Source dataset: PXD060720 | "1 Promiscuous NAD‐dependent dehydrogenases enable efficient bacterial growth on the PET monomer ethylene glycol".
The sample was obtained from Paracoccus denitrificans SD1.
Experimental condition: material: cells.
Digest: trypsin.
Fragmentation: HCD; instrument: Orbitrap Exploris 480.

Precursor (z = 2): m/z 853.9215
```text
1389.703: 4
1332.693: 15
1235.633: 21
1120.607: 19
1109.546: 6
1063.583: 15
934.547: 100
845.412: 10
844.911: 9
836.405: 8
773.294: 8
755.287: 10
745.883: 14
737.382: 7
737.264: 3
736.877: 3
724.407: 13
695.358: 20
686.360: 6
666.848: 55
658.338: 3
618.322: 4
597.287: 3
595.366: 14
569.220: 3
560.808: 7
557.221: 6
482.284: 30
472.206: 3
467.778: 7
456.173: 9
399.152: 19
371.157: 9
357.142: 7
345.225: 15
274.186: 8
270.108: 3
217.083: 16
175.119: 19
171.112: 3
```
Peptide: TDTGPN(deam)GEPIEIHAVR (confidence 99%)
Elemental formula: C72H115N21O27 | Calculated mass: 1705.8271 Da | Precursor mass error: +0.8 ppm | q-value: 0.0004 | Protein: ErfK/YbiS/YcfS/YnhG family protein (Pden_0807, A1B075) | Location: 38-53 | Organism: Paracoccus denitrificans | Measured neutral mass: 1705.828 Da
Fragment ions:
```text
1389.703: 4 = y13
1332.693: 15 = y12
1235.633: 21 = y11
1120.607: 19 = y10
1109.546: 6 = unassigned
1063.583: 15 = y9
934.547: 100 = y8
845.412: 10 = p-NH3++
844.911: 9 = p-H2O++
836.405: 8 = unassigned
773.294: 8 = b8
755.287: 10 = b8-H2O
745.883: 14 = y14++
737.382: 7 = unassigned
737.264: 3 = unassigned
736.877: 3 = y14-H2O++
724.407: 13 = y6
695.358: 20 = y13++
686.360: 6 = y13-H2O++
666.848: 55 = y12++
658.338: 3 = y12-NH3++
618.322: 4 = y11++
597.287: 3 = unassigned
595.366: 14 = y5
569.220: 3 = b6-H2O
560.808: 7 = y10++
557.221: 6 = unassigned
482.284: 30 = y4
472.206: 3 = b5
467.778: 7 = y8++
456.173: 9 = unassigned
399.152: 19 = internal PN(deam)GE
371.157: 9 = internal DTGP
357.142: 7 = b4-H2O
345.225: 15 = y3
274.186: 8 = y2
270.108: 3 = internal GPN(deam)
217.083: 16 = b2
175.119: 19 = y1
171.112: 3 = internal AV
```